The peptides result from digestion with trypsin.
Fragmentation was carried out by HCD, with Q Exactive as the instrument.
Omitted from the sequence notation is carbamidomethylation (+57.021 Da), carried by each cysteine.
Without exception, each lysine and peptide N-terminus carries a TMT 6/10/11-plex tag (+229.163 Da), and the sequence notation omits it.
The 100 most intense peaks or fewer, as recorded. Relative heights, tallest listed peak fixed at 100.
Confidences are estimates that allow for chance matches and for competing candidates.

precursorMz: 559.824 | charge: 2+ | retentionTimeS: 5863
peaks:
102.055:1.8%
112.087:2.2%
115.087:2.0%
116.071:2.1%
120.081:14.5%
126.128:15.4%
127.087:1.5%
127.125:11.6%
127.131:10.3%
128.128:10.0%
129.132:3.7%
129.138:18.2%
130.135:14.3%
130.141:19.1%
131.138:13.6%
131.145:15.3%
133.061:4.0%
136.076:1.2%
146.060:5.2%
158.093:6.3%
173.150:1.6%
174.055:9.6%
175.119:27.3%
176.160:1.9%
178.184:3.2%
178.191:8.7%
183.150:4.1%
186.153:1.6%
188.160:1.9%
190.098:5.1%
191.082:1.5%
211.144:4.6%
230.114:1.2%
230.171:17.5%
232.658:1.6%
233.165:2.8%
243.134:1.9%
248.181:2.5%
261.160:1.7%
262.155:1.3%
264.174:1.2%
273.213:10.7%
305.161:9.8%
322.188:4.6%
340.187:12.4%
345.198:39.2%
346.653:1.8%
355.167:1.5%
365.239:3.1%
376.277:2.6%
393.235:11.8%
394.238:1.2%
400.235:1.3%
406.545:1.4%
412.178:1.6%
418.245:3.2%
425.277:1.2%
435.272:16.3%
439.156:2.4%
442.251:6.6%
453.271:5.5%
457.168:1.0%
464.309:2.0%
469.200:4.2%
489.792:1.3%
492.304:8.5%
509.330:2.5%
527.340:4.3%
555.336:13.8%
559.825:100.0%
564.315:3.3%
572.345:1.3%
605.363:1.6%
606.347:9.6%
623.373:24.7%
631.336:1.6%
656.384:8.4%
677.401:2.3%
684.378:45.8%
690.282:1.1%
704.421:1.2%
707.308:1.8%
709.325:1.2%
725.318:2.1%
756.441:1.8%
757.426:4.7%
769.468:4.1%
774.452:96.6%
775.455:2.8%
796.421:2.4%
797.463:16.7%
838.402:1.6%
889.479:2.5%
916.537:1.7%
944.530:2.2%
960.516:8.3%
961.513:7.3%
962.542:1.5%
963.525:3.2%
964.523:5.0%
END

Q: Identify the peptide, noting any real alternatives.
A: DPLELFR (prob. 99%)

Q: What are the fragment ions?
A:
102.055  immonium E
112.087  immonium R-NH3
120.081  immonium F
126.128  tag reporter
127.125  tag reporter
127.131  tag reporter
128.128  tag reporter
129.132  tag reporter
129.138  tag reporter
130.135  tag reporter
130.141  tag reporter
131.138  tag reporter
131.145  tag reporter
158.093  y1-NH3
175.119  y1
183.150  internal PL-CO
211.144  internal PL
230.171  tag ion
233.165  internal LF-CO
243.134  internal LE
261.160  internal LF
305.161  y2-NH3
322.188  y2
340.187  internal PLE
345.198  b1
418.245  y3-NH3
435.272  y3
442.251  b2
453.271  internal PLEL
527.340  a3
555.336  b3
559.825  prec++
564.315  y4
656.384  a4
677.401  y5
684.378  b4
756.441  y6-H2O
757.426  y6-NH3
769.468  a5
774.452  y6
775.455  y6 isotope
797.463  b5
916.537  a6
944.530  b6

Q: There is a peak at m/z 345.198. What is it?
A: m/z 345.198, ion b1, the first residue (D), charge 1+.

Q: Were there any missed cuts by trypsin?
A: No missed cleavages.

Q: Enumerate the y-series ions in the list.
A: y1, y2, y3, y4, y5 and y6.